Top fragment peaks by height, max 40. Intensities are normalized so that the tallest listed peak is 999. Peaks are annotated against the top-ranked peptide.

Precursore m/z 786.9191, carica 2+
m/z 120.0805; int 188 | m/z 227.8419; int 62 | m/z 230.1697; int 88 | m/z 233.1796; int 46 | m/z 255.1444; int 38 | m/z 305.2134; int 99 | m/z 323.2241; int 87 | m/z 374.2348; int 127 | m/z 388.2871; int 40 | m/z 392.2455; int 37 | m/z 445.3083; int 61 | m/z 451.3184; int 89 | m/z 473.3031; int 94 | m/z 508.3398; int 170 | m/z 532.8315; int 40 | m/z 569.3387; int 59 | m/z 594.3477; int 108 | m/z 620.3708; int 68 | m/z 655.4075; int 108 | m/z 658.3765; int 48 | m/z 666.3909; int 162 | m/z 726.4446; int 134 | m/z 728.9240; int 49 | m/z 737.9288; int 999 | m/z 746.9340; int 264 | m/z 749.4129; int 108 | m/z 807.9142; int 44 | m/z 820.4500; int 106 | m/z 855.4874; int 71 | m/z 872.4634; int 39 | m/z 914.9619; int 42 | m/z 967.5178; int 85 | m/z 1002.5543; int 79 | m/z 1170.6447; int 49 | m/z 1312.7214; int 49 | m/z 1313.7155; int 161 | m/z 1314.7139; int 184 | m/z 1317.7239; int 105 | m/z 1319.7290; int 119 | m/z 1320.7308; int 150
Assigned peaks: 451.3184 = y(1); 508.3398 = y(2); 655.4075 = y(3); 726.4446 = y(4); 855.4874 = y(5); 1002.5543 = y(6); 473.3031 = b(2)-H3PO4; 620.3708 = b(3)-H3PO4; 749.4129 = b(4)-H3PO4; 820.4500 = b(5)-H3PO4; 967.5178 = b(6)-H3PO4; 737.9288 = prec-H3PO4++; 120.0805 = immonium F; 305.2134 = cleaved tag
Possible sequences:
- [TMTpro]-S[Phospho]VFEAFGK[TMTpro], 99%
Elemental formula: C58[13C]14H112N11[15N]4O21P; Bonds covered: 6 of 7; From protein: Poly(U)-binding-splicing factor PUF60 (PUF60, Q9UHX1); Residues: 244-251; Species: Homo sapiens

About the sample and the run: The sample derives from Homo sapiens. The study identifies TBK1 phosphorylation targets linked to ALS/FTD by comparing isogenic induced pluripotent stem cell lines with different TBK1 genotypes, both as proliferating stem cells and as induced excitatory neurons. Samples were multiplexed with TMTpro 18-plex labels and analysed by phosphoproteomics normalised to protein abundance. Proteins were subjected to digestion with trypsin. These are HCD spectra.